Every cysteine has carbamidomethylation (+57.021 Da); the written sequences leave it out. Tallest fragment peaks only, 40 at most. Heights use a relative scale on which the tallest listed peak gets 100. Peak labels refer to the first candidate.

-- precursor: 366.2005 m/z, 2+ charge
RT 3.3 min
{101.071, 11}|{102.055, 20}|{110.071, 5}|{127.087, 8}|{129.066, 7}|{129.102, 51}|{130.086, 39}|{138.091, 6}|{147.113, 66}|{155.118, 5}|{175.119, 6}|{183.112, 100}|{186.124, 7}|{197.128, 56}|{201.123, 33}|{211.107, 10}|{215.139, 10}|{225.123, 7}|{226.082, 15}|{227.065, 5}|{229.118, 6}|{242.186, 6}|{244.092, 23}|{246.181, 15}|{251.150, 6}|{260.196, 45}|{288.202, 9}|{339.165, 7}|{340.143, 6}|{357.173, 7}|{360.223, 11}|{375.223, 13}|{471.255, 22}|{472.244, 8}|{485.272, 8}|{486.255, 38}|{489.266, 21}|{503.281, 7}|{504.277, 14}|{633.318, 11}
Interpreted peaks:
a(1): 102.055
y(1)-H2O: 129.102
y(1)-NH3: 130.086
y(1): 147.113
b(3)-H2O: 226.082
b(3): 244.092
b(4)-H2O: 339.165
b(4): 357.173
y(3): 375.223
Rank 1: EGGLLDK
Reliability: tentative
Other candidates: GGELLDK (speculative); EGGLIDK (speculative)

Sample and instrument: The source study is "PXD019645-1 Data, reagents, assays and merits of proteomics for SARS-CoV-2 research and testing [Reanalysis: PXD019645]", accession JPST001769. The protease used was trypsin. Acquisition was done on Orbitrap Fusion Lumos.